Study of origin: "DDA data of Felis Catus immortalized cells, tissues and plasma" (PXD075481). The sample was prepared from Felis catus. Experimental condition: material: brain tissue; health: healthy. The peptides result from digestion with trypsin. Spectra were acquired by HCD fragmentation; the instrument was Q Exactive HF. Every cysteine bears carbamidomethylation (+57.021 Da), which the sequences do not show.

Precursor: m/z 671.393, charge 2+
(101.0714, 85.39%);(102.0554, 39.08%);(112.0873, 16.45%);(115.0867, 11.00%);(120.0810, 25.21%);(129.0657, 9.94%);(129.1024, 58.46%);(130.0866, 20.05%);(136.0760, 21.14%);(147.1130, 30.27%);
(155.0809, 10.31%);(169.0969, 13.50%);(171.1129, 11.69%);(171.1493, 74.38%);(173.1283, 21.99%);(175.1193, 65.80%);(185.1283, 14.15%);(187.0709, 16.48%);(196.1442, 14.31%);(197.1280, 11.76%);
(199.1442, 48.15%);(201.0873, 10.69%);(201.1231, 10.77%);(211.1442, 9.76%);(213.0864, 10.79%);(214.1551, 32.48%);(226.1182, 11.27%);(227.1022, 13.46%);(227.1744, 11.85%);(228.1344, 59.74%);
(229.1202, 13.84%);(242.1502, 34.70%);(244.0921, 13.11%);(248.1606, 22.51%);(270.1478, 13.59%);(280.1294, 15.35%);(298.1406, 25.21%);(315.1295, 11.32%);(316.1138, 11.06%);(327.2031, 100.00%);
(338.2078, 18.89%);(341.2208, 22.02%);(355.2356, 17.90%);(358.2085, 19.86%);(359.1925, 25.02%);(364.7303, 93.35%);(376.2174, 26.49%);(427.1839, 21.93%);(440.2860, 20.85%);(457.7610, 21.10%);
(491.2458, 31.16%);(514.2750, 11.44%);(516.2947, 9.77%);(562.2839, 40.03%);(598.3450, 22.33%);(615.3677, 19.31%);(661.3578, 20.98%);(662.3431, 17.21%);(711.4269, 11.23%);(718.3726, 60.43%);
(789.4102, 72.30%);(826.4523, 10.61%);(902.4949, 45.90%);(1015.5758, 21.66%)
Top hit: VVQLLAGVADQTK (prob. 99%)
Molecular formula: C59H104N16O19 | Backbone bonds with an ion: 11 of 12 | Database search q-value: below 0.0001 | Source protein: EF-hand domain-containing protein (SLC25A12, A0ABI7Z6T5) | Position in protein: 56-68 | Organism: Felis catus | Precursor neutral mass: 1340.771 Da | Order not shown by the fragments: none
Fragment matches: 147.11 = y1, 248.16 = y2, 376.22 = y3, 491.25 = y4, 562.28 = y5, 661.36 = y6, 718.37 = y7, 789.41 = y8, 902.49 = y9, 1015.58 = y10, 199.14 = b2, 327.20 = b3, 440.29 = b4, 129.10 = y1-H2O, 130.09 = y1-NH3, 358.21 = y3-H2O, 359.19 = y3-NH3, 171.15 = a2, 228.13 = int AGV, 242.15 = int LAG, 315.13 = int ADQ, 341.22 = int VQL, 355.24 = int QLL, 101.07 = imm(Q)